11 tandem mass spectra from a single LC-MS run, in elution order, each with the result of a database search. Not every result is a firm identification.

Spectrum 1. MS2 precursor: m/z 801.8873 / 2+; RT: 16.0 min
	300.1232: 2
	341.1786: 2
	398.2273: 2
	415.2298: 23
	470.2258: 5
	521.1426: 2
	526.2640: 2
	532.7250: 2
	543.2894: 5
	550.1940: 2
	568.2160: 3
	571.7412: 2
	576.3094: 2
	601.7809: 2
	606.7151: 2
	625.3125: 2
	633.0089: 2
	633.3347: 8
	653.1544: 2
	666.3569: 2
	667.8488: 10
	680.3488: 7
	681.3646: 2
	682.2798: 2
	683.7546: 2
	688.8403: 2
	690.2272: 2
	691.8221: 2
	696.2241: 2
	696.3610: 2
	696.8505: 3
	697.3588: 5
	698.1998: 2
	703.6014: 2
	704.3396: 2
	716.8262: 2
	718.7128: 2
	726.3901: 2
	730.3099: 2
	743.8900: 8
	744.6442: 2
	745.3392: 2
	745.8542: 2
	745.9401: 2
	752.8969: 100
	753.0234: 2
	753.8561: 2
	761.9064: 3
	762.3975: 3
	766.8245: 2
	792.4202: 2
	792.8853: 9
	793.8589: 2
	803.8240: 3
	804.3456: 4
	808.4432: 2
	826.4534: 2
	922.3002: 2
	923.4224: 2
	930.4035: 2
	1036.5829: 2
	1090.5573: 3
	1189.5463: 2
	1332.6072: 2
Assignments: 415.2298 = y5; 543.2894 = y6 +Q; 680.3488 = y7 +H; 808.4432 = y8 +K; 633.3347 = y12++; 716.8262 = y13++ +S[Phospho]; 745.3392 = y14++ +G; 923.4224 = b8; 526.2640 = y6-NH3; 667.8488 = y13-H3PO4++; 696.3610 = y14-H3PO4++; 341.1786 = b4-H3PO4; 470.2258 = b5-H3PO4; 550.1940 = b5-H2O; 697.3588 = b7-H3PO4; 1090.5573 = b10-H3PO4; 752.8969 = p-H3PO4++; 792.8853 = p-H2O++
Suggested sequence: IGS[Phospho]TENLKHQPGGGK
Confidence: good, 95%
Other candidates: none
Formula: C64H108N21O25P; Intensity explained: 66%; Bond coverage: 7 of 14; Protein: Microtubule-associated protein tau (MAPT, P10636); Location: 577-591; Precursor neutral mass: 1601.760 Da

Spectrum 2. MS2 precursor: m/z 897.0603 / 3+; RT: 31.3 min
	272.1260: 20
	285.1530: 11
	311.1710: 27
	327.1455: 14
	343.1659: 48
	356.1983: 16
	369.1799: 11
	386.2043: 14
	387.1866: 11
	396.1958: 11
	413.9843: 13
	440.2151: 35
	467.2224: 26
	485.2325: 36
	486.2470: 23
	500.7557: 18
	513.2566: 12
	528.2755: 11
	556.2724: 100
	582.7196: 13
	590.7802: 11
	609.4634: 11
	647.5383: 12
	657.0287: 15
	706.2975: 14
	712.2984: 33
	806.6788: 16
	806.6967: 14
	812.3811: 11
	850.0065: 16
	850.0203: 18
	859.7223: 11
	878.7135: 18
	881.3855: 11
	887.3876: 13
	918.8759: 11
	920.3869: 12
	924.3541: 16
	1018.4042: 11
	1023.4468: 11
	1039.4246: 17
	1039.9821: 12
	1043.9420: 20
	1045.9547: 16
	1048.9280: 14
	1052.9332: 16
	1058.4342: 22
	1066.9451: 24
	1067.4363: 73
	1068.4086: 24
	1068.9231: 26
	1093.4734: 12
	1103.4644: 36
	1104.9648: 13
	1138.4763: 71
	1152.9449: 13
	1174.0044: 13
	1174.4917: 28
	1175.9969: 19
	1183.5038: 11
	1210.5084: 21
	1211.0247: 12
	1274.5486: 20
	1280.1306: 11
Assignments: 500.7557 = y9++; 918.8759 = y18++; 1067.4363 = y21++ +PAE; 1138.4763 = y23++ +AA; 1174.0044 = y24++ +A; 806.6788 = y25+++ +A; 272.1260 = b3 +AAE; 343.1659 = b4 +A; 485.2325 = b6 +AA; 556.2724 = b7 +A; 1058.4342 = y21-H2O++; 467.2224 = b6-H2O; 528.2755 = a7; 285.1530 = internal AAAA; 311.1710 = internal AAAP; 369.1799 = internal APAE; 387.1866 = internal KEE
Suggested sequence: AAEAAAAPAESAAPAAGEEPSKEEGEPK plus an iron(III) ion in place of three protons (+52.911 Da), site not determined
Confidence: tentative, 40%
Other candidates: none
Precursor neutral mass: 2688.159 Da

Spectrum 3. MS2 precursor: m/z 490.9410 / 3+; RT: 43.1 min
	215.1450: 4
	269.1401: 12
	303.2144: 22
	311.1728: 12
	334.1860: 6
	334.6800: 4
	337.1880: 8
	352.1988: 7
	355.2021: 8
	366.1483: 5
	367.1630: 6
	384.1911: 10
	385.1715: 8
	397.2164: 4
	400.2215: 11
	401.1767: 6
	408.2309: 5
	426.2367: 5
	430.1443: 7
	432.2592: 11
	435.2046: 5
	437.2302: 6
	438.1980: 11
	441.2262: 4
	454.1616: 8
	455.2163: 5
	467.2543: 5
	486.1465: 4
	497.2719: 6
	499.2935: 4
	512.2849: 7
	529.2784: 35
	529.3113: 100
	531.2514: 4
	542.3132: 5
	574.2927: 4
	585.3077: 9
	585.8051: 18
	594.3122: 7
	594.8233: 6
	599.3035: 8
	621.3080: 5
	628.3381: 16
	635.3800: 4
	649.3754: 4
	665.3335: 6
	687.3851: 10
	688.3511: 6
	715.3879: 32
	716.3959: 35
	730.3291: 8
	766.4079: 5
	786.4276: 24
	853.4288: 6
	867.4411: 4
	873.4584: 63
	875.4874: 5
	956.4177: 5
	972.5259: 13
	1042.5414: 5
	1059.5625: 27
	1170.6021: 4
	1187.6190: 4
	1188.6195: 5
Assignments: 303.2144 = y2 +KR; 432.2592 = y3 +E; 529.3113 = y4 +P; 715.3879 = y5 +W; 786.4276 = y6 +A; 873.4584 = y7 +S; 437.2302 = y7++; 972.5259 = y8 +V; 1059.5625 = y9 +S; 1187.6190 = y10 +Q; 594.3122 = y10++; 499.2935 = b5; 512.2849 = y4-NH3; 1042.5414 = y9-NH3; 1170.6021 = y10-NH3; 585.3077 = y10-H2O++; 585.8051 = y10-NH3++; 400.2215 = internal AIQS; 1188.6195 = y10 isotope
Suggested sequence: VAIQSVSAWPEKR
Confidence: firm, 99%
Other candidates: none
Formula: C66H107N19O19; Intensity explained: 52%; Bond coverage: 9 of 12; Protein: Cytosolic non-specific dipeptidase (CNDP2, Q96KP4); Location: 26-38; Precursor neutral mass: 1469.801 Da

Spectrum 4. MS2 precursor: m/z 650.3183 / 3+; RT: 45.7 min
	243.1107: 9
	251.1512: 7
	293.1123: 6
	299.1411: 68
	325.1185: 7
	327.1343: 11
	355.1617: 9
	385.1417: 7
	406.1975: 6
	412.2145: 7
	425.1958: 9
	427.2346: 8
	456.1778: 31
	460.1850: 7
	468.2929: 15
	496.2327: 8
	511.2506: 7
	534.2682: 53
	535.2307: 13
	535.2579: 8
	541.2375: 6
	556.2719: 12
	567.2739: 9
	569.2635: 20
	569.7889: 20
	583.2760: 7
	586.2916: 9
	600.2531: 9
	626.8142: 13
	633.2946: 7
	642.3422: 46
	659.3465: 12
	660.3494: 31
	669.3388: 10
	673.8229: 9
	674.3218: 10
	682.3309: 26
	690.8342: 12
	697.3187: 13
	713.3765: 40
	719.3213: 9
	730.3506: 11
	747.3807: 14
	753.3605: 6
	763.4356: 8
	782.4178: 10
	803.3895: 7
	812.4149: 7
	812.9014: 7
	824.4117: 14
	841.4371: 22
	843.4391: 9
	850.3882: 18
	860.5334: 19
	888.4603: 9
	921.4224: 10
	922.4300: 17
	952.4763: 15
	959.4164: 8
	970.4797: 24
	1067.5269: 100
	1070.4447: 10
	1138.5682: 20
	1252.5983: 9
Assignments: 468.2929 = y4; 642.3422 = y5 +C[Propionamide]; 713.3765 = y6 +A; 841.4371 = y7 +Q; 970.4797 = y8 +E; 1067.5269 = y9 +P; 534.2682 = y9++; 1138.5682 = y10 +A; 569.7889 = y10++; 1252.5983 = y11 +N; 626.8142 = y11++; 690.8342 = y12++ +Q; 747.3807 = y13++ +I; 327.1343 = b2 +YY; 456.1778 = b3 +E; 569.2635 = b4 +I; 697.3187 = b5 +Q; 824.4117 = y7-NH3; 952.4763 = y8-H2O; 682.3309 = y12-NH3++; 803.3895 = y14-NH3++; 299.1411 = a2; 243.1107 = internal QN; 251.1512 = internal HL; 293.1123 = internal YE; 355.1617 = internal PEQ; 406.1975 = internal YEI; 425.1958 = internal C[Propionamide]HL; 496.2327 = internal AC[Propionamide]HL
Suggested sequence: YYEIQNAPEQAC[Propionamide]HLAK
Confidence: firm, 99%
Other candidates: none
Formula: C86H129N23O27S; Intensity explained: 65%; Bond coverage: 11 of 15; Protein: 14-3-3 protein gamma (YWHAG, P61981); Location: 183-198; Precursor neutral mass: 1947.933 Da

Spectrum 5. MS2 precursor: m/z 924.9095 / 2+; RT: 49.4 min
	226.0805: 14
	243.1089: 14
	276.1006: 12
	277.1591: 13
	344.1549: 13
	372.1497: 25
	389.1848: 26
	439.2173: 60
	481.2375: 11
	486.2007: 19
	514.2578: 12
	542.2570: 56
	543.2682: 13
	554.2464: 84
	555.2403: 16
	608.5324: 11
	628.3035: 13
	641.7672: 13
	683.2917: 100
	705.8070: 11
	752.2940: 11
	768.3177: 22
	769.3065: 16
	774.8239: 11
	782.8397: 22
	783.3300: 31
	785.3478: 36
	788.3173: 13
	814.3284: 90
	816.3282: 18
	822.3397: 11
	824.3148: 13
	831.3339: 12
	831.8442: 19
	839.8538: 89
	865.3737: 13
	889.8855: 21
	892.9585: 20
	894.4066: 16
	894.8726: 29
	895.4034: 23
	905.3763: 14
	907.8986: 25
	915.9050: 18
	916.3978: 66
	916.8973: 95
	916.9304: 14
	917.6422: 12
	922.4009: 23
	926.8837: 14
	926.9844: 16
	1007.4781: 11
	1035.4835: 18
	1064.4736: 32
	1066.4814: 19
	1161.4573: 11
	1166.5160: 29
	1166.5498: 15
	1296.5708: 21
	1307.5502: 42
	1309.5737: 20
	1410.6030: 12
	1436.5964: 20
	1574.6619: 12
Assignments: 439.2173 = y3 +YEK; 554.2464 = y4 +D; 683.2917 = y5 +E; 814.3284 = y6 +M; 1064.4736 = y8 +HL; 1307.5502 = y10 +NE; 1436.5964 = y11 +E; 782.8397 = y12++ +Q; 839.8538 = y13++ +N; 542.2570 = b5; 785.3478 = b7 +NE; 922.4009 = b8 +H; 1035.4835 = b9 +L; 1166.5160 = b10 +M; 1410.6030 = b12 +ED; 705.8070 = b12++; 831.3339 = y13-NH3++; 768.3177 = b7-NH3; 905.3763 = b8-NH3; 894.4066 = a8; 915.9050 = p-H2O++; 916.3978 = p-NH3++; 243.1089 = internal NQ; 372.1497 = internal NQE; 916.8973 = p-NH3++ isotope
Suggested sequence: AVNQENEHLMEDYEK
Confidence: firm, 99%
Other candidates: none
Formula: C77H117N21O30S; Intensity explained: 62%; Bond coverage: 10 of 14; Protein: Alpha-actinin-4 (ACTN4, O43707); Location: 286-300; Precursor neutral mass: 1847.804 Da

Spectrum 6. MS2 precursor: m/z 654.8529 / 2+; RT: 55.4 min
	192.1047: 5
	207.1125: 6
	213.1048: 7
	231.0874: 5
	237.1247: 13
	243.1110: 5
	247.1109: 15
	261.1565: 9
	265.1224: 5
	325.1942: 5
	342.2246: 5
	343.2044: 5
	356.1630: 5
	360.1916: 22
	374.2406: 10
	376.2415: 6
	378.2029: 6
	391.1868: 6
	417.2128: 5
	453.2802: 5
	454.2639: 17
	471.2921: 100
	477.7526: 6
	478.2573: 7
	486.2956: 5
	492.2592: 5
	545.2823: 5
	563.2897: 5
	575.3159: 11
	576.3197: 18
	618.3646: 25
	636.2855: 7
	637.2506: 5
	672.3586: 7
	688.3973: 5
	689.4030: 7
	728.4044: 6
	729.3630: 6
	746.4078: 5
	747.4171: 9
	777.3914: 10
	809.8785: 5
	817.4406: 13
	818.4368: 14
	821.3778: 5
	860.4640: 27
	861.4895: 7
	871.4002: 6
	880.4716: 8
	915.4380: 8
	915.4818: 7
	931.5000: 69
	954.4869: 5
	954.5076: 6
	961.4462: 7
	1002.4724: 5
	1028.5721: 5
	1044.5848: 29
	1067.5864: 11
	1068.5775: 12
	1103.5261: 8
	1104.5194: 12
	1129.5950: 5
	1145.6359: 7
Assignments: 261.1565 = y2 +NK; 374.2406 = y3 +L; 471.2921 = y4 +P; 618.3646 = y5 +F; 860.4640 = y7 +NQ; 931.5000 = y8 +A; 1044.5848 = y9 +I; 1145.6359 = y10 +T; 265.1224 = b2 +YT; 378.2029 = b3 +I; 563.2897 = b5 +AN; 453.2802 = y4-H2O; 454.2639 = y4-NH3; 247.1109 = b2-H2O; 360.1916 = b3-H2O; 821.3778 = b7-NH3; 237.1247 = a2; 243.1110 = internal NQ
Suggested sequence: YTIANQFPLNK
Confidence: firm, 99%
Other candidates: none
Formula: C61H93N15O17; Intensity explained: 53%; Bond coverage: 9 of 10; Protein: Phenylalanine--tRNA ligase beta subunit (FARSB, Q9NSD9); Location: 385-395; Precursor neutral mass: 1307.691 Da

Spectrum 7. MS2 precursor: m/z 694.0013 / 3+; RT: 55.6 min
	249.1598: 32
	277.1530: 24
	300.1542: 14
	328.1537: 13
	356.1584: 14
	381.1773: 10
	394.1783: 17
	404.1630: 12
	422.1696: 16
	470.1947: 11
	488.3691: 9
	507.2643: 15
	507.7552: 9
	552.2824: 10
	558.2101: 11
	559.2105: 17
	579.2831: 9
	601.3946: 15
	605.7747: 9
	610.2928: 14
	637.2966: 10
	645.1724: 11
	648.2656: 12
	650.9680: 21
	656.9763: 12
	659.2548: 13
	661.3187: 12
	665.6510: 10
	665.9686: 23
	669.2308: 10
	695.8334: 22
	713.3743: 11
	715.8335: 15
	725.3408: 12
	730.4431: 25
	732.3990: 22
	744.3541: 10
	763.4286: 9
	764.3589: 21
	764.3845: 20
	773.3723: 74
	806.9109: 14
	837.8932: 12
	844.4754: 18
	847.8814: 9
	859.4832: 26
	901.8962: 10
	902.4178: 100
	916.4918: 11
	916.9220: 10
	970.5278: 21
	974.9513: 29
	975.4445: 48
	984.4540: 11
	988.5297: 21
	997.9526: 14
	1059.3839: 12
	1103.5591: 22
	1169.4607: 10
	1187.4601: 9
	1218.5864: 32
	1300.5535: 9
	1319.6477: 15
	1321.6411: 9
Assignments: 601.3946 = y5; 730.4431 = y6 +E; 859.4832 = y7 +E; 988.5297 = y8 +E; 1103.5591 = y9 +D; 552.2824 = y9++; 1218.5864 = y10 +D; 1319.6477 = y11 +T; 715.8335 = y12++ +E[Dehydrated]; 764.3589 = y13++ +P; 837.8932 = y14++ +F; 902.4178 = y15++ +E; 277.1530 = b2 +IY; 970.5278 = y8-H2O; 974.9513 = y16-H2O++; 975.4445 = y16-NH3++; 249.1598 = a2; 356.1584 = internal FPE[Dehydrated]; 669.2308 = internal PE[Dehydrated]TDDE
Suggested sequence: IYEFPE[Dehydrated]TDDEEENKLVK
Confidence: fair, 65%
Other candidates: IYEFPET[Dehydrated]DDEEENKLVK (speculative, 20%)
Protein: Septin-7 (SEPTIN7, Q16181); Location: 222-238; Precursor neutral mass: 2078.982 Da

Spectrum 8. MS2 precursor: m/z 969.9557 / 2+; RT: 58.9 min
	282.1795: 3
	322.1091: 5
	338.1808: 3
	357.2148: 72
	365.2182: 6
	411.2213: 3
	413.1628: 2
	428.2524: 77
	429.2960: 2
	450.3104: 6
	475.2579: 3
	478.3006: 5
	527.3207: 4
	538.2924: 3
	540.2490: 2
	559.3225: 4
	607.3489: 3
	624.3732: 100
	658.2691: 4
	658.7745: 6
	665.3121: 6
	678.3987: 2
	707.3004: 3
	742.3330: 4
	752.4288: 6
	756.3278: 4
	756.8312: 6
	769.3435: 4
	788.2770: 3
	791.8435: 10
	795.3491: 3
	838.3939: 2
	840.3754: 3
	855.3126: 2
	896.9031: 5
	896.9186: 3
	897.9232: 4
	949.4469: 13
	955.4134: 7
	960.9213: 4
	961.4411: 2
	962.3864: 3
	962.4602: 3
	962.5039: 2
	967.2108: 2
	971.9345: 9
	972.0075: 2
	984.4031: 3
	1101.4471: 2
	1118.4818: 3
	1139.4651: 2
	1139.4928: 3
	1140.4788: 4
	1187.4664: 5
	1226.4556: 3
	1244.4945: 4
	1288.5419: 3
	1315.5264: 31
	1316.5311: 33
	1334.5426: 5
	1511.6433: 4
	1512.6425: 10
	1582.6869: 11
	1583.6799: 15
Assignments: 357.2148 = y3 +PLQ; 428.2524 = y4 +A; 527.3207 = y5 +V; 624.3732 = y6 +P; 752.4288 = y8 +GA; 665.3121 = b5; 949.4469 = b7 +FH; 1187.4664 = b9 +C[Trioxidation]S; 1244.4945 = b10 +G; 1315.5264 = b11 +A; 658.2691 = b11++; 1511.6433 = b13 +PV; 756.3278 = b13++; 1582.6869 = b14 +A; 791.8435 = b14++; 840.3754 = b15++ +P; 896.9186 = b16++ +L; 411.2213 = y4-NH3; 607.3489 = y6-NH3; 795.3491 = b6-NH3; 961.4411 = p-NH3++; 282.1795 = internal APL; 365.2182 = internal PVAP; 478.3006 = internal PVAPL; 658.7745 = b11++ isotope; 756.8312 = b13++ isotope; 1316.5311 = b11 isotope; 1583.6799 = b14 isotope
Suggested sequence: WQNVHFHC[Trioxidation]SGAPVAPLQ
Confidence: good, 85%
Other candidates: none
Formula: C86H123N25O25S; Intensity explained: 77%; Bond coverage: 10 of 16; Protein: Calcium/calmodulin-dependent protein kinase type II subunit beta (CAMK2B, Q13554); Location: 650-666; Precursor neutral mass: 1937.897 Da

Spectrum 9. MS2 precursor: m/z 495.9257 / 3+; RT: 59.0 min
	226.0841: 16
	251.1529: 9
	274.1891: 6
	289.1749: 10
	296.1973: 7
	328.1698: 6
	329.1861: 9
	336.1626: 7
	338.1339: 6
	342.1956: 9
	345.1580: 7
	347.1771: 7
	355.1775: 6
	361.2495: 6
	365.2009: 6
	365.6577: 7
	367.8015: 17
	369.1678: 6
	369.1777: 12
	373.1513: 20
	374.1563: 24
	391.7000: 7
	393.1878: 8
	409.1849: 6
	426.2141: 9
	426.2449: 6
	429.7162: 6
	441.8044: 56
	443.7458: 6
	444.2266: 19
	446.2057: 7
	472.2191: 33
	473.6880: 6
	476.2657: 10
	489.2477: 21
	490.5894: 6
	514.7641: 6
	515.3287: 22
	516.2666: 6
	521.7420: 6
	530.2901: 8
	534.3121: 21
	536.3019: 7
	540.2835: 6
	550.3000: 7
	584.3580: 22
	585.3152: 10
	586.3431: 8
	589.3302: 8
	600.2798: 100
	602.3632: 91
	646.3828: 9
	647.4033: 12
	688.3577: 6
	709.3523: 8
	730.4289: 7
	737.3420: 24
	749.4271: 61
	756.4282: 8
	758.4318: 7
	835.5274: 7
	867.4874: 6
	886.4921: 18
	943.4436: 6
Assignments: 274.1891 = y2 +VR; 515.3287 = y4 +QI; 602.3632 = y5 +S; 749.4271 = y6 +F; 886.4921 = y7 +H; 443.7458 = y7++; 226.0841 = b2 +QD[Dehydrated]; 373.1513 = b3 +F; 472.2191 = b4 +V; 600.2798 = b5 +Q; 737.3420 = b6 +H; 369.1678 = b6++; 584.3580 = y5-H2O; 345.1580 = a3; 444.2266 = a4
Suggested sequence: QD[Dehydrated]FVQHFSQIVR
Confidence: fair, 80%
Other candidates: none
Precursor neutral mass: 1484.755 Da

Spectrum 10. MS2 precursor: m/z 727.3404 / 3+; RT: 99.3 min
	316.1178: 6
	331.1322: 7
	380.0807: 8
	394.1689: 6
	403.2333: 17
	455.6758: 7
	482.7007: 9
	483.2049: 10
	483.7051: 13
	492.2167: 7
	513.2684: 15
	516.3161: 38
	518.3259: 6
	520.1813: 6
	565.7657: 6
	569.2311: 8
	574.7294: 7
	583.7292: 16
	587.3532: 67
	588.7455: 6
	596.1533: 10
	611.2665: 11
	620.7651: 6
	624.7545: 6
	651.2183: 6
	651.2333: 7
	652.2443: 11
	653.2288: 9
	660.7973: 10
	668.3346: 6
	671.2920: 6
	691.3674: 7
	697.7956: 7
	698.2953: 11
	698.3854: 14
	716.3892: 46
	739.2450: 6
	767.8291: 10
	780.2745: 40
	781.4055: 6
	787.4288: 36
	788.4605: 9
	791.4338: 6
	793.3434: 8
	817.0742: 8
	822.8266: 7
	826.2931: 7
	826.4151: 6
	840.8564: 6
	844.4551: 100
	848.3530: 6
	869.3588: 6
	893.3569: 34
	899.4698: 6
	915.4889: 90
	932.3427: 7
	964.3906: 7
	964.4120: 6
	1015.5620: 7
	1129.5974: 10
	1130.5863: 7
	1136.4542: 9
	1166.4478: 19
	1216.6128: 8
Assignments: 403.2333 = y3 +LDR; 516.3161 = y4 +L; 587.3532 = y5 +A; 716.3892 = y6 +E; 787.4288 = y7 +A; 844.4551 = y8 +G; 915.4889 = y9 +A; 1129.5974 = y11 +DV; 1216.6128 = y12 +S; 651.2333 = b6; 780.2745 = b7 +E; 893.3569 = b8 +L; 964.3906 = b9 +A; 1166.4478 = b11 +SD; 698.3854 = y6-H2O; 840.8564 = y16-NH3++
Suggested sequence: ALINADELASDVAGAEALLDR + an iron(III) ion in place of three protons (+52.911 Da) (site open)
Confidence: good, 90%
Other candidates: none
Protein: Spectrin alpha chain, non-erythrocytic 1 (SPTAN1, Q13813); Location: 382-402; Precursor neutral mass: 2178.999 Da

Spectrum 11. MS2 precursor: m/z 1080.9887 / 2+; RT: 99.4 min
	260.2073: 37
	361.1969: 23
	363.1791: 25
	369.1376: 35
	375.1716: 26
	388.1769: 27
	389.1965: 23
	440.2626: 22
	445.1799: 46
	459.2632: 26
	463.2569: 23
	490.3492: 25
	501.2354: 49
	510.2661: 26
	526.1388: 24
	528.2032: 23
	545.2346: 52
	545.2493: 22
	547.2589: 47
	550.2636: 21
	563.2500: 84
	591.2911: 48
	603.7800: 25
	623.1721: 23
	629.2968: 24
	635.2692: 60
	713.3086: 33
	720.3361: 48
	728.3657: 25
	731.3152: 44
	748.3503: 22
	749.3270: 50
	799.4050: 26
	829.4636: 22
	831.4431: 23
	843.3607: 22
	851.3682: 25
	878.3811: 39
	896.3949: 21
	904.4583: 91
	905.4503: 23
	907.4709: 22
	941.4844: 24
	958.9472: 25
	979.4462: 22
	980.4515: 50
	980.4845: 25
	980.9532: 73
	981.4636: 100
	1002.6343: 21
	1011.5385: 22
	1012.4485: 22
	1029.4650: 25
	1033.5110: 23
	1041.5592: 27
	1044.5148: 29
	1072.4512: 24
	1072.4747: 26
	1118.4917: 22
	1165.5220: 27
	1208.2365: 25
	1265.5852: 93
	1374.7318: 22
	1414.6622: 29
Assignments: 361.1969 = y2 +WR; 591.2911 = y4 +ET; 720.3361 = y5 +E; 904.4583 = y7 +AL; 1033.5110 = y8 +E; 1265.5852 = y10 +TM; 980.4515 = y15++; 563.2500 = b5; 749.3270 = b6 +W; 896.3949 = b7 +F; 445.1799 = b4-NH3; 545.2346 = b5-H2O; 731.3152 = b6-H2O; 878.3811 = b7-H2O; 979.4462 = b8-H2O; 1072.4747 = p-NH3++; 980.9532 = y15++ isotope; 981.4636 = y15++ 2nd isotope
Suggested sequence: SNPYTWFTMEALEETWR
Confidence: firm, 99%
Other candidates: none
Formula: C99H137N23O30S; Intensity explained: 43%; Bond coverage: 9 of 16; Protein: Spectrin alpha chain, non-erythrocytic 1 (SPTAN1, Q13813); Location: 2164-2180; Precursor neutral mass: 2159.963 Da

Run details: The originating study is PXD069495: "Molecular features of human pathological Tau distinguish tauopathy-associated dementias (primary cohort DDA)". Species sampled: Homo sapiens. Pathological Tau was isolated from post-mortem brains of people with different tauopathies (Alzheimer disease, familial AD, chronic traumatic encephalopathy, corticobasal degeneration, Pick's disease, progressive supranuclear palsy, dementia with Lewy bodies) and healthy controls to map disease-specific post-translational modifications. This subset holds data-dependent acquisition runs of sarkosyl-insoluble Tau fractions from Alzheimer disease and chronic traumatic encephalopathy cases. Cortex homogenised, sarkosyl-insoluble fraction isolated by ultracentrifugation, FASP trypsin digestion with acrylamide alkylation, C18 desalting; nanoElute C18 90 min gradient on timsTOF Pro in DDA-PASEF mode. Proteolysis: trypsin. Instrument for these spectra: timsTOF Pro.